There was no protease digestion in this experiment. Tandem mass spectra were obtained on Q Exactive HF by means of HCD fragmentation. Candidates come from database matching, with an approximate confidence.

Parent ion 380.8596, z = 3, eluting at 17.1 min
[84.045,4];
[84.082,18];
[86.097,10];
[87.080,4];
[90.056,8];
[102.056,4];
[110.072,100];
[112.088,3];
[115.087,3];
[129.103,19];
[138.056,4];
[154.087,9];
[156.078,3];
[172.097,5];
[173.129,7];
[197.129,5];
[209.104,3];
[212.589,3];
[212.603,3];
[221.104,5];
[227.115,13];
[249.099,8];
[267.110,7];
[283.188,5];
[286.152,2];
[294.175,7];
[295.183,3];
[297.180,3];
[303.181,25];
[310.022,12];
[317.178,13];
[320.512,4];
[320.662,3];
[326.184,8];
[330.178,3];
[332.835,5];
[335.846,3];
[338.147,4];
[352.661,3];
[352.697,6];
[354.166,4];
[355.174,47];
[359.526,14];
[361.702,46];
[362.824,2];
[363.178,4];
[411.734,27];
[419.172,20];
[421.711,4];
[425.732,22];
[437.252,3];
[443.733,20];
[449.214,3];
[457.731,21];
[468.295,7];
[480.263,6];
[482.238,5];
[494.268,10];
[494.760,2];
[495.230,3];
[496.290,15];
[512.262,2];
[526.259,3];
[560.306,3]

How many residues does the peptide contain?
The peptide has 9 residues.

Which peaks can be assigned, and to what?
y1 90.056, y2 227.115, y4 437.252, y5++ 297.180, y6++ 361.702, b3 419.172, b5++ 352.661, b7++ 457.731, b8++ 526.259, y2-H2O 209.104, y6-H2O++ 352.697, b3-CH4SO 355.174, b7-NH3++ 449.214, p-CH4SO+++ 359.526, int ERPI 496.290, immonium E-H2O 84.045, immonium L/I 86.097, immonium E 102.056, immonium H 110.072, immonium R-NH3 112.088

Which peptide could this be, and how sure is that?
RM(ox)DERPIHA (firm)

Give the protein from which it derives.
Cadherin-2 (CDH2, P19022), residues 808 to 816.

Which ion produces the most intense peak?
m/z 110.072 corresponds to immonium H, i.e. the immonium ion of histidine.

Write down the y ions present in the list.
y1, y2, y4, y5 and y6.